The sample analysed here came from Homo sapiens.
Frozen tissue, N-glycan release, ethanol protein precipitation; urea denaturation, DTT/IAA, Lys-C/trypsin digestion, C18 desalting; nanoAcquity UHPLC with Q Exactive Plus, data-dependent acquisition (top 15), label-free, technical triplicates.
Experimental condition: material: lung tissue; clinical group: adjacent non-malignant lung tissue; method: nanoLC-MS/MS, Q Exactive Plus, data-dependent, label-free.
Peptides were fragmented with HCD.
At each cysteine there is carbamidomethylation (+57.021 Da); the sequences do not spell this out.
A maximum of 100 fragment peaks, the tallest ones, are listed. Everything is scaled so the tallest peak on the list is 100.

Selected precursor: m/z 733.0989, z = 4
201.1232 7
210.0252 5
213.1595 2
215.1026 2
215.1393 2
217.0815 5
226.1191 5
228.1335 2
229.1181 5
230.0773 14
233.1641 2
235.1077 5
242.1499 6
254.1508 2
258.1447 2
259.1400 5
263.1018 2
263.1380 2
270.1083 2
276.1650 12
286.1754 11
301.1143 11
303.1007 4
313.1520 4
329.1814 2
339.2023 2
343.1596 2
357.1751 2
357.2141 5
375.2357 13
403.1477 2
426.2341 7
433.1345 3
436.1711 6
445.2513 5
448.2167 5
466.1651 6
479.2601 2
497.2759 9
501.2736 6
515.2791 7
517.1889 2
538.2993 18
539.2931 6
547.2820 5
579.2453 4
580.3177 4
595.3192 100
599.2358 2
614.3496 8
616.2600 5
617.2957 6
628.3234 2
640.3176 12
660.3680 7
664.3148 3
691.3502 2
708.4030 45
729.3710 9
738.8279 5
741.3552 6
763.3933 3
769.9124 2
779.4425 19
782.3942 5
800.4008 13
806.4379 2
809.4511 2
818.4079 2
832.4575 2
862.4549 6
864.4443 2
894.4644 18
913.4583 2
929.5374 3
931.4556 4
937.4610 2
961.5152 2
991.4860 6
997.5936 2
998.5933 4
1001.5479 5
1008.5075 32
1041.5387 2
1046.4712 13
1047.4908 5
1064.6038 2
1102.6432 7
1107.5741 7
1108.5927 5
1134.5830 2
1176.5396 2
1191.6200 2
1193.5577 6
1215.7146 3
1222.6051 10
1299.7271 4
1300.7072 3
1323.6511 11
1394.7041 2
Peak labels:
276.1650	y2+ +TR
375.2357	y3+ +V
538.2993	y4+ +Y
595.3192	y5+ +G
708.4030	y6+ +L
779.4425	y7+ +A
894.4644	y8+ +D
1008.5075	y9+ +N
1107.5741	y10+ +V
1222.6051	y11+ +D
1323.6511	y12+ +T
1394.7041	y13+ +A
286.1754	b3+ +TAL
357.2141	b4+ +A
515.2791	b6+ +SA
614.3496	b7+ +V
729.3710	b8+ +D
800.4008	b9+ +A
931.4556	b10+ +M
1046.4712	b11+ +D
1193.5577	b12+ +F
259.1400	y2-NH3+
991.4860	y9-NH3+
339.2023	b4-H2O+
426.2341	b5-H2O+
497.2759	b6-H2O+
782.3942	b9-H2O+
913.4583	b10-H2O+
201.1232	int. VT
215.1026	int. VD
217.0815	int. TD
228.1335	int. IN
230.0773	int. ND
235.1077	int. DF-CO
242.1499	int. ALG
258.1447	int. SAV
263.1018	int. DF
263.1380	int. YV
301.1143	int. NDA
329.1814	int. ASAV
343.1596	int. IND
357.1751	int. AVDA
403.1477	int. DATD
433.1345	int. DAMD
Peptide candidates:
* TALASAVDAMDFINDATDVNDALGYVTR: near certain, 99%
Modifications: none | Elemental formula: C125H197N33O46S | Precursor error: -5.0 ppm | Matched intensity: 69% | From protein: Collagen alpha-1(VI) chain (COL6A1, P12109) | Neutral mass: 2928.366 Da